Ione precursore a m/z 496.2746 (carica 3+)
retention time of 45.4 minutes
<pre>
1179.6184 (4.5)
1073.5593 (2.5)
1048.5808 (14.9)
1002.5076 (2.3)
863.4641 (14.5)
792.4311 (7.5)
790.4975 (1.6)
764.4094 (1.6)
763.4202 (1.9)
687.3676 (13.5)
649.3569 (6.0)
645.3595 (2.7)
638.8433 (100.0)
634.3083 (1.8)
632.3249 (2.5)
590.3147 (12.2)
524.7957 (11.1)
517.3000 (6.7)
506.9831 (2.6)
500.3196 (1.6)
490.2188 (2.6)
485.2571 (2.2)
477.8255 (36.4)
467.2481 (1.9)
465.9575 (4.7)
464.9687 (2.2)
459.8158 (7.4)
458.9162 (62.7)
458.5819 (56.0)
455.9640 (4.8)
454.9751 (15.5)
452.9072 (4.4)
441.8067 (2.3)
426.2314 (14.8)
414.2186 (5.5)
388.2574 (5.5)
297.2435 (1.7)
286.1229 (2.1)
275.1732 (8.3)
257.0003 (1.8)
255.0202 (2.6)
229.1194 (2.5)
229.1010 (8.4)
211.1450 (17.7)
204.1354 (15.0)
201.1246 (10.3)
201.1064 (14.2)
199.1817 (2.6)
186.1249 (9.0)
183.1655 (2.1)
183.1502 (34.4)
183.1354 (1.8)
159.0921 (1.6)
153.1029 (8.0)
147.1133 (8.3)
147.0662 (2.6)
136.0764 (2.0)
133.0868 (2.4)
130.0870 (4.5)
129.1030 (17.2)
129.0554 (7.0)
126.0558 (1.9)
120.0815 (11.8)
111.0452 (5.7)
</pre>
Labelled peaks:
638.8433: y12²⁺
458.9162: y13³⁺ iso1
458.5819: y13³⁺
183.1502: a2
211.1450: b2
129.1030: y1-H2O
204.1354: y2
1048.5808: y10
426.2314: y12³⁺
863.4641: y8
201.1064: int(PM-CO)
687.3676: y13²⁺
590.3147: y11²⁺
120.0815: immonium F
524.7957: y10²⁺
186.1249: y2-H2O
229.1010: int(PM)
147.1133: y1
275.1732: y3
792.4311: y7
517.3000: y5
414.2186: int(PMGK)
388.2574: y4
130.0870: y1-NH3
1179.6184: y11
645.3595: y6
632.3249: int(PMGKAF)
485.2571: int(PMGKA)
286.1229: int(PMG)
Possible identities:
1. LPPMGKAFQELAGK, probability 0.99
Modified residues: none; Formula: C68H111N17O18S; Theoretical neutral mass: 1485.8014 Da; Error: +0.4 ppm; Share of listed intensity explained: 75%; Bond coverage: 12 of 13; Source protein: SAM pointed domain-containing Ets transcription factor (SPDEF, O95238); Organism: Homo sapiens; Neutral mass: 1485.802 Da; Order not shown by the fragments: G5-K6

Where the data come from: The sample comes from Homo sapiens. Enzyme: trypsin. The fragmentation method was HCD.